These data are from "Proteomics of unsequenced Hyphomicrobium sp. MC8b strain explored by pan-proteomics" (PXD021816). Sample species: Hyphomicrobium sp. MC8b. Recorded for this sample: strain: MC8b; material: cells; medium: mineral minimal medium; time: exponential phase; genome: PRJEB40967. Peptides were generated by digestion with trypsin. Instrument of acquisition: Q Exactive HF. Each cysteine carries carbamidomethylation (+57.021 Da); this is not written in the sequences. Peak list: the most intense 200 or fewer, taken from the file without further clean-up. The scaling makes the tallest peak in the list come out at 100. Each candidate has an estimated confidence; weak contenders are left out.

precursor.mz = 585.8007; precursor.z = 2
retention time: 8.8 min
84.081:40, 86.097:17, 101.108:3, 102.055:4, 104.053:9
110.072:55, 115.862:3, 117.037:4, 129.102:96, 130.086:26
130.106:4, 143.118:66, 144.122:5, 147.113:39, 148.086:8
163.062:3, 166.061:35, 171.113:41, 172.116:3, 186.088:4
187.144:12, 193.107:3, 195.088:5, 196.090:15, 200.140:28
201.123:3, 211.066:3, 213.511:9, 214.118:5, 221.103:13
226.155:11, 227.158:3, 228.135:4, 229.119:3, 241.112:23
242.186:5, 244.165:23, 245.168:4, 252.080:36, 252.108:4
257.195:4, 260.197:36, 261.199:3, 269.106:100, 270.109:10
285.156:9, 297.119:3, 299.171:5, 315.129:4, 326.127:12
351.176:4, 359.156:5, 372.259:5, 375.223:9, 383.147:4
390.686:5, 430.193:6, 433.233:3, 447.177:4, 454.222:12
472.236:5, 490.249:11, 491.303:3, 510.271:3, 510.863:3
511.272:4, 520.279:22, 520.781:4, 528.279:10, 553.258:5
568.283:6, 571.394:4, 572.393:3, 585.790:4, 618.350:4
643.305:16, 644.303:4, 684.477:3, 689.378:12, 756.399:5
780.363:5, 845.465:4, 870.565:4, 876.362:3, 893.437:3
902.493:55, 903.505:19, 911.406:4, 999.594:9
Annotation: 147.113 (y1+), 260.197 (y2+), 375.223 (y3+), 490.249 (y4+), 618.350 (y5+), 689.378 (y6+), 845.465 (y8+), 902.493 (y9+), 520.279 (y10++), 269.106 (b2+), 326.127 (b3+), 383.147 (b4+), 553.258 (b6+), 911.406 (b9+), 129.102 (y1-H2O+), 130.086 (y1-NH3+), 242.186 (y2-H2O+), 472.236 (y4-H2O+), 511.272 (y10-H2O++), 241.112 (a2+), 143.118 (int VA-CO), 171.113 (int VA), 195.088 (int HG), 200.140 (int AK), 201.123 (int DL-CO), 214.118 (int GGV), 228.135 (int GVA), 229.119 (int DL), 252.108 (int HGG), 285.156 (int GGVA), 351.176 (int HGGV), 359.156 (int KDD), 430.193 (int AKDD), 84.081 (immonium K-NH3), 86.097 (immonium L/I), 101.108 (immonium K), 104.053 (immonium M), 110.072 (immonium H), 130.106 (y1-H2O+ isotope), 144.122 (int VA-CO isotope), 172.116 (int VA isotope), 261.199 (y2+ isotope), 270.109 (b2+ isotope), 520.781 (y10++ isotope)
Best hit: MHGGVAKDDLK - 99%
Modified residues: none; Chemical formula: C49H83N15O16S; Mass error: +0.5 ppm; Neutral mass: 1169.587 Da; Residues the ladder does not order: none